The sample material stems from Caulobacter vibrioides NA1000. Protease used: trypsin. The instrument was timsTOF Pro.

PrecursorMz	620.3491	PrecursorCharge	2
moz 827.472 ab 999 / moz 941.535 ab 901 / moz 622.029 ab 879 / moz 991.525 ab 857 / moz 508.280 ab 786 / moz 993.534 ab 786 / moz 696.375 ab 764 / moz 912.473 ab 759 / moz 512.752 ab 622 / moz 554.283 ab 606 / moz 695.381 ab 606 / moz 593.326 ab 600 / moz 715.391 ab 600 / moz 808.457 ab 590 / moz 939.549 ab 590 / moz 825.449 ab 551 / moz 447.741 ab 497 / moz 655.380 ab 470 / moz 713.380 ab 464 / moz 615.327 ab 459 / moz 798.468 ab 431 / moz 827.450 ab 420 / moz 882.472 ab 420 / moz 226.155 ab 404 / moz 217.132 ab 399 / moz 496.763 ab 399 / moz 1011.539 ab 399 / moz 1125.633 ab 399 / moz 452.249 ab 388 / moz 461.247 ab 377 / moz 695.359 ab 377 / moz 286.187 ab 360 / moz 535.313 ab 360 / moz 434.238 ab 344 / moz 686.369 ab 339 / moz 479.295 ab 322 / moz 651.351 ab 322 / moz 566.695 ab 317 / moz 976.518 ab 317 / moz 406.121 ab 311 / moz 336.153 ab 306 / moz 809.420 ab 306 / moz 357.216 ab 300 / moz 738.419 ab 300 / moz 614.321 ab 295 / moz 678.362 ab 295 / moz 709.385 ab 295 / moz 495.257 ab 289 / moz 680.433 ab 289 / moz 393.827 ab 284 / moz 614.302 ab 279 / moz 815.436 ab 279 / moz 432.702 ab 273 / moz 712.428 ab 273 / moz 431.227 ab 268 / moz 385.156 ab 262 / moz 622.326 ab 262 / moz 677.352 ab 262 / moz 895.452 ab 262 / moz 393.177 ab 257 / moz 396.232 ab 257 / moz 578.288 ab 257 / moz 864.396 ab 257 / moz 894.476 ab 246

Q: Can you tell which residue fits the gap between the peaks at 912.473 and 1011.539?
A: They sit 99.066 apart, and that matches valine (V) (residue mass 99.068).

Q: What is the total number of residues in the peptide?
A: It has 13 residues.

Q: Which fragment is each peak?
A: b_4 = 396.23 | b_6 = 554.28 | b_9 = 825.45 | b_10-H2O = 894.48 | b_10-NH3 = 895.45 | b_10 = 912.47 | y_10 = 941.54 | b_11-H2O = 993.53 | b_11 = 1011.54

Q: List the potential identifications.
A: ANIPGTTLGSVLP
Probability correct: 99%
Lower-ranked matches: nothing close

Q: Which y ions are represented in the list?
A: y10.